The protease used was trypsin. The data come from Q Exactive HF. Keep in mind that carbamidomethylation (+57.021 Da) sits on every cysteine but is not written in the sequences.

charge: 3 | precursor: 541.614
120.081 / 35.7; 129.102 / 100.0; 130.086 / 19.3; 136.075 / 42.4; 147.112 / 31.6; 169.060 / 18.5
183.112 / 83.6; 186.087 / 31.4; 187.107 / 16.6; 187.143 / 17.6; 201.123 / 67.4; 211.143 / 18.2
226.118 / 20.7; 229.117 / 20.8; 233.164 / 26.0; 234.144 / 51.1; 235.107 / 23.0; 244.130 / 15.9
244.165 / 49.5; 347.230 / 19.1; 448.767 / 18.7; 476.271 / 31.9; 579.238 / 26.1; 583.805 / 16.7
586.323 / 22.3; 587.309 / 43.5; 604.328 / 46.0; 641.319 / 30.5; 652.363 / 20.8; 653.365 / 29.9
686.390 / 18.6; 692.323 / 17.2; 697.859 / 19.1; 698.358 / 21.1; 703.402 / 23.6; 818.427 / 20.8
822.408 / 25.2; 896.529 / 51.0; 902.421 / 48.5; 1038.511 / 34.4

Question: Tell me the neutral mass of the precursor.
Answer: Neutral mass = 3 × (m/z − 1.00728) = 1621.820 Da.

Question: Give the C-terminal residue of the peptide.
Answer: K (lysine).

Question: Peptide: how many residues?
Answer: 14 residues long.

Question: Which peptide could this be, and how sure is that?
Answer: EVIDKGYDVQEISK - confident

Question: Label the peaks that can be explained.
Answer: 129.10 -> y1-H2O; 130.09 -> y1-NH3; 136.08 -> imm Y; 147.11 -> y1; 201.12 -> a2; 229.12 -> b2; 234.14 -> y2; 244.13 -> internal DK; 347.23 -> y3; 476.27 -> y4; 583.81 -> y10 2+; 586.32 -> y5-H2O; 587.31 -> y5-NH3; 604.33 -> y5; 641.32 -> y11 2+; 697.86 -> y12 2+; 698.36 -> y12 2+ M+1; 703.40 -> y6; 818.43 -> y7; 902.42 -> b8-H2O; 1038.51 -> y9

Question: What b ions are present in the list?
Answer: b2.

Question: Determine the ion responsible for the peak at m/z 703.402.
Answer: The identity of the m/z 703.402 peak is y6: the last 6 residues (VQEISK), charge 1+.

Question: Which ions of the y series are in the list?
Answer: y1, y2, y3, y4, y5, y6, y7, y9, y10, y11 and y12.

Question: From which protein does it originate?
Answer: Chitinase (A0A7M7QHC3), residues 382 to 395.